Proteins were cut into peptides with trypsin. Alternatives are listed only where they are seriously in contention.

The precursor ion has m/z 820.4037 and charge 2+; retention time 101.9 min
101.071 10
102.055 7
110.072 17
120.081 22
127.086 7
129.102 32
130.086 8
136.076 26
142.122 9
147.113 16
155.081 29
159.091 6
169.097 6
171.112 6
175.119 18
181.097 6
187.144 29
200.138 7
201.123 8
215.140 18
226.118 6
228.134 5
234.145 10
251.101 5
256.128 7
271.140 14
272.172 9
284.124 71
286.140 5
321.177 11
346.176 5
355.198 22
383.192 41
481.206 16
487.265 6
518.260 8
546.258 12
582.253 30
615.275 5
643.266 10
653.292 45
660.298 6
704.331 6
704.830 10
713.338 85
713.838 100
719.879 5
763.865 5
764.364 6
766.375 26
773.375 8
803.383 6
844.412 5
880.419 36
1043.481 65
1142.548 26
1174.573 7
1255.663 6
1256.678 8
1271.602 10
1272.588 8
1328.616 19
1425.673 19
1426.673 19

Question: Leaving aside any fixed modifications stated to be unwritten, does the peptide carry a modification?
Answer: Yes. The peptide carries the following: carbamidomethylation on C12.

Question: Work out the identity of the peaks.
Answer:
147.113 y1
234.145 y2
321.177 y3
481.206 y4
582.253 y5
653.292 y6
766.375 y7
880.419 y8
1043.481 y9
1142.548 y10
1271.602 y11
1328.616 y12
1425.673 y13
713.338 y13^2
763.865 y14^2
215.140 b2
129.102 y1-H2O
130.086 y1-NH3
704.331 y13-H2O^2
704.830 y13-NH3^2
187.144 a2
127.086 int PG-CO
155.081 int PG
200.138 int NL-CO
228.134 int NL
256.128 int TPG
284.124 int PGE
286.140 int GEV
383.192 int PGEV
546.258 int PGEVY
660.298 int PGEVYN
102.055 imm. E
136.076 imm. Y
713.838 y13^2+i
764.364 y14^2+i
1426.673 y13+i

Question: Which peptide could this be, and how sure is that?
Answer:
1) LTPGEVYNLATC(+57.02)SSK	almost certain, 99%

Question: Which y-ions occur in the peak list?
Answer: y1, y2, y3, y4, y5, y6, y7, y8, y9, y10, y11, y12, y13 and y14.

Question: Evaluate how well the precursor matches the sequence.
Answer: The computed m/z is 820.4034; the error is therefore +0.3 ppm.

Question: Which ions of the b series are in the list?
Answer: b2.

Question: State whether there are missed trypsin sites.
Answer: Count: 0.